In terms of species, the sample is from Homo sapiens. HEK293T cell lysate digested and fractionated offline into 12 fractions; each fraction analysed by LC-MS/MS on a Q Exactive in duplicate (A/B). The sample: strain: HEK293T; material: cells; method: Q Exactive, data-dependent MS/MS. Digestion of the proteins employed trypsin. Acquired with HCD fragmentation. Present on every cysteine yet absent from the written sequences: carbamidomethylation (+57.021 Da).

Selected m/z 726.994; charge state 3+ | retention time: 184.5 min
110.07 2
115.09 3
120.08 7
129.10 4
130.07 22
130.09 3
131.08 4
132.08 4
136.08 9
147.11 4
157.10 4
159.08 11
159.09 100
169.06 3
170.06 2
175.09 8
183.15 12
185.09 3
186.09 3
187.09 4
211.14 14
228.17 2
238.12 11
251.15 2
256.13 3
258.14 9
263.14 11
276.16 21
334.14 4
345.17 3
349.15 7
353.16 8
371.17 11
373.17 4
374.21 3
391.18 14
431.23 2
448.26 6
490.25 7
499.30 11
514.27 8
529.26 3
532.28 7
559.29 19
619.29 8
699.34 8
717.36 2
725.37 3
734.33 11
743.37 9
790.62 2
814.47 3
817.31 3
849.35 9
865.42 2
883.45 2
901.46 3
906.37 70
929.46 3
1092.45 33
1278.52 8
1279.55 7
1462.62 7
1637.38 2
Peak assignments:
147.11,y1
276.16,y2
391.18,y3
490.25,y4
619.29,y5
734.33,y6
849.35,y7
906.37,y8
1092.45,y9
1278.52,y10
1462.62,y12
159.08,b2
256.13,b3
532.28,b5
717.36,b7
129.10,y1-H2O
130.09,y1-NH3
258.14,y2-H2O
130.07,y2-NH3^2+
373.17,y3-H2O
187.09,y3-H2O^2+
238.12,b3-H2O
514.27,b5-H2O
699.34,b7-H2O
131.08,a2
157.10,internal PS-CO
183.15,internal PL-CO
185.09,internal PS
186.09,internal GQ
211.14,internal PL
349.15,internal YGQ
353.16,internal PSW-H2O
371.17,internal PSW
374.21,internal PLY
431.23,internal PLYG
559.29,internal PLYGQ
136.08,immonium Y
159.09,immonium W
Putative peptide: GTPLYGQPSWWGDDEVDEK (prob. 0.99)
Intensity explained: 81%
Bonds covered: 14 of 18
Protein's organism: Homo sapiens
Order not shown by the fragments: G1-T2, L4-Y5, G6-Q7, P8-S9